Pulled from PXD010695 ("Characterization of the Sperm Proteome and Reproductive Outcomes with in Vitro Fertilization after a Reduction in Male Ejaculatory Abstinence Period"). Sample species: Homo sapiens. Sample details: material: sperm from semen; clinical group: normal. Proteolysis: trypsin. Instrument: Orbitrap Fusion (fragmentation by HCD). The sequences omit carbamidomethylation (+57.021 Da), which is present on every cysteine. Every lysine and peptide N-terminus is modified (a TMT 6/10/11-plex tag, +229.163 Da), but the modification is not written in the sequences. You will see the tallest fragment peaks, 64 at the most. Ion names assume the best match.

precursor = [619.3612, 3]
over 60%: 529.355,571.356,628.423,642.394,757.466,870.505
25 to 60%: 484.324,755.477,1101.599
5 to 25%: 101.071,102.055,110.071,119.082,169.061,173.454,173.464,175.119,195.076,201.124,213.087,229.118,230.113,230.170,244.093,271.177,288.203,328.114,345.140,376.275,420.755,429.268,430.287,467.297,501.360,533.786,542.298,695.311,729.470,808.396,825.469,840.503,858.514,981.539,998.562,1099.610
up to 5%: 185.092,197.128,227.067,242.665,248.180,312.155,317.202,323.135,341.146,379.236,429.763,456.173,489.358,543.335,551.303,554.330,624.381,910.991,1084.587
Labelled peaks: 175.119 (y1); 288.203 (y2); 484.324 (y4); 242.665 (y4++); 571.356 (y5); 642.394 (y6); 755.477 (y7); 870.505 (y8); 998.562 (y9); 1099.610 (y10); 317.202 (b1); 430.287 (b2); 529.355 (b3); 628.423 (b4); 757.466 (b5); 858.514 (b6); 1101.599 (b8); 271.177 (y2-NH3); 467.297 (y4-NH3); 554.330 (y5-NH3); 624.381 (y6-H2O); 981.539 (y9-NH3); 840.503 (b6-H2O); 501.360 (a3); 729.470 (a5); 185.092 (int SP); 197.128 (int PV); 201.124 (int VE-CO); 229.118 (int VE); 230.113 (int TQ); 244.093 (int QD); 345.140 (int TQD); 101.071 (imm(Q)); 102.055 (imm(E)); 230.170 (cleaved tag)
Candidates, best first: {"SLVVETQDLASPVLR": 0.99}
Mods: only the fixed ones
Chemical formula: C79[13C]4H143N20[15N]O26
Mass error: +0.0 ppm
Share of listed intensity explained: 83%
Cleavages seen: 13 of 14
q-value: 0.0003
Organism: Homo sapiens
Precursor neutral mass: 1855.062 Da